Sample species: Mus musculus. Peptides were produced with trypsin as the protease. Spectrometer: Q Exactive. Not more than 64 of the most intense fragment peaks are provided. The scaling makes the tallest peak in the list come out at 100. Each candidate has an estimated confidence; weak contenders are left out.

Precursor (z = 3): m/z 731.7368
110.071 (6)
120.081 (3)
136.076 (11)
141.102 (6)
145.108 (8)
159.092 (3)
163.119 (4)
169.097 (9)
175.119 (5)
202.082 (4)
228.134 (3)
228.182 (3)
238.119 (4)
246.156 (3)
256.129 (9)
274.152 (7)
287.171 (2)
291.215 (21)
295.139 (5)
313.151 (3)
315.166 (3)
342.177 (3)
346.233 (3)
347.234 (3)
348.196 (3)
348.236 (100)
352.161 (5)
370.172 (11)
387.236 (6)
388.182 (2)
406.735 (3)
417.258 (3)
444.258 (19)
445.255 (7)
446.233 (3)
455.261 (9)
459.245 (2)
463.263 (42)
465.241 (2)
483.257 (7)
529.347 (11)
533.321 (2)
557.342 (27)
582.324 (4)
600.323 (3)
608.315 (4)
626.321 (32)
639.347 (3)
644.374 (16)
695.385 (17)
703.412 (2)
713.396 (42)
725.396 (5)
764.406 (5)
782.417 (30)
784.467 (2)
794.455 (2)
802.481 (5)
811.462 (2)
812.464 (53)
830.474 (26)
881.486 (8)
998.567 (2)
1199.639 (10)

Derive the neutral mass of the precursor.
By the relation M = (m/z − 1.00728) × 3, M is 2192.189 Da.

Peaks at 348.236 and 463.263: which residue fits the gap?
For a gap of 115.027, the match is asparagine (N) with deamidation, with residue mass 115.027.

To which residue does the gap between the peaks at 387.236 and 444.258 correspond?
The separation is 57.022, consistent with glycine (G) at residue mass 57.021.

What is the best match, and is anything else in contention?
(+144.10)-ELGLSSVPASGGLVGVYN(+0.98)GK(+144.10) (firm)

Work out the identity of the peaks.
| m/z | ion |
|---|---|
| 291.215 | y1 |
| 348.236 | y2 |
| 463.263 | y3 |
| 626.321 | y4 |
| 725.396 | y5 |
| 782.417 | y6 |
| 881.486 | y7 |
| 274.152 | b1 |
| 387.236 | b2 |
| 444.258 | b3 |
| 557.342 | b4 |
| 644.374 | b5 |
| 830.474 | b7 |
| 998.567 | b9 |
| 1199.639 | b12 |
| 445.255 | y3-H2O |
| 446.233 | y3-NH3 |
| 608.315 | y4-H2O |
| 713.396 | b6-H2O |
| 812.464 | b7-H2O |
| 246.156 | a1 |
| 529.347 | a4 |
| 802.481 | a7 |
| 141.102 | int PA-CO |
| 169.097 | int PA |
| 202.082 | int SGG |
| 228.134 | int GGL |
| 238.119 | int PAS-H2O |
| 256.129 | int PAS |
| 313.151 | int PASG |
| 315.166 | int SGGL |
| 370.172 | int PASGG |
| 483.257 | int PASGGL |
| 136.076 | immonium Y |
| 145.108 | cleaved tag |

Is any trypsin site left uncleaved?
No missed cleavages.

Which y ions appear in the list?
y1, y2, y3, y4, y5, y6 and y7.